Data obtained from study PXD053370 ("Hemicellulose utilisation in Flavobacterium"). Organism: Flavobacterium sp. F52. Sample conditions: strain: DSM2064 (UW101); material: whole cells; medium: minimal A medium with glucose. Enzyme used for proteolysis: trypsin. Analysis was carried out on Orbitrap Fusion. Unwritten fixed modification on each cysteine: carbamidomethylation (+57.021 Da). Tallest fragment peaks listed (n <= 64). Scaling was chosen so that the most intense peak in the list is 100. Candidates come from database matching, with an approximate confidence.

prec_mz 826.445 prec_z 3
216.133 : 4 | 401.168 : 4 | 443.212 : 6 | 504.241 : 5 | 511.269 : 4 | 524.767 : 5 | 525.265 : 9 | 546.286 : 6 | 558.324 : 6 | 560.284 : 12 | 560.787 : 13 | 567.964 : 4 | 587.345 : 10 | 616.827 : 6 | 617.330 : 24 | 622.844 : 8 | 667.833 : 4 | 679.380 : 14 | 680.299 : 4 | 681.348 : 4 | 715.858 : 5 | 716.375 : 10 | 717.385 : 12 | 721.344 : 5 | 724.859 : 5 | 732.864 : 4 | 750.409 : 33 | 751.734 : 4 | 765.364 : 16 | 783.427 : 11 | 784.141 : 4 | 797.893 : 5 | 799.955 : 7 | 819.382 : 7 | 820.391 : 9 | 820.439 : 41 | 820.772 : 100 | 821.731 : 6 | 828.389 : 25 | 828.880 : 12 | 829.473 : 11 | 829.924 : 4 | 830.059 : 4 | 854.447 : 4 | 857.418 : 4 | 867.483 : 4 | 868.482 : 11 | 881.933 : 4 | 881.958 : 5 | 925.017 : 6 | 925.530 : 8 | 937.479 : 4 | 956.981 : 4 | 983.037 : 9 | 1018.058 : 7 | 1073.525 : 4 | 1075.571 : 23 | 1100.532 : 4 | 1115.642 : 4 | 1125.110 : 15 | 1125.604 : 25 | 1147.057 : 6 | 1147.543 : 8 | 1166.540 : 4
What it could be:
- EVVDADIHQIIEASKIEGELIR: 99%
Modified residues: none
Share of listed intensity explained: 61%
Bonds covered: 13 of 21
Peak labels: internal SK (216.133); internal VDAD (401.168); b4 (443.212); b9(2+) (504.241); y10(2+) (558.324); b10(2+) (560.787); y5 (587.345); b11(2+) (617.330); y11(2+) (622.844); y12(2+) (679.380); y19(3+) (717.385); y20(3+) (750.409); y21(3+) (783.427); y14(2+) (799.955); precursor-H2O(3+) (820.439); precursor-NH3(3+) (820.772); y7 (829.473); y15(2+) (868.482); y16(2+) (925.017); b17-NH3(2+) (937.479); y18(2+) (1018.058); y19(2+) (1075.571); y10 (1115.642); y20(2+) (1125.110); y20(2+) iso1 (1125.604)